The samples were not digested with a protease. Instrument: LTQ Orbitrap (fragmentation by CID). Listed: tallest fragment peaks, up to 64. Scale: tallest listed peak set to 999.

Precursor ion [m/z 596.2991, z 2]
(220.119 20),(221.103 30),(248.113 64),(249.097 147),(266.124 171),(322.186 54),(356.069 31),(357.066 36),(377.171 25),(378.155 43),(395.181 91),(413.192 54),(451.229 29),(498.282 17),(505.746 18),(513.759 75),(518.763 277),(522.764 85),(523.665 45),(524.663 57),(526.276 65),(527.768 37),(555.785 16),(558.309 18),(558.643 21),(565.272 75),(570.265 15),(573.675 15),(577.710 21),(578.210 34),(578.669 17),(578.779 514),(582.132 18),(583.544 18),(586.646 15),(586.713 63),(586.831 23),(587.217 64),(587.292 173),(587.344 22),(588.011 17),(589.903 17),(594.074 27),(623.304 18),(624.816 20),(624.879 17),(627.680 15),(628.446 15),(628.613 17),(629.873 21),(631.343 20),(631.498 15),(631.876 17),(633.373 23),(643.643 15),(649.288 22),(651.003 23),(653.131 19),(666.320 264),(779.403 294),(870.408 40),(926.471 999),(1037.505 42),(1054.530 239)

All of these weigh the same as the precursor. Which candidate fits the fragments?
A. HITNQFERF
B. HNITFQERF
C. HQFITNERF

Best fit: C

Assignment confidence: 0.99
Assignments: 322.186 y2, 451.229 y3, 565.272 y4, 666.320 y5, 779.403 y6, 926.471 y7, 1054.530 y8, 527.768 y8^2, 266.124 b2, 413.192 b3, 526.276 b4, 870.408 b7, 513.759 b8^2, 649.288 y5-17, 1037.505 y8-17, 518.763 y8-18^2, 248.113 b2-18, 249.097 b2-17, 395.181 b3-18, 498.282 a4, 587.292 p-18^2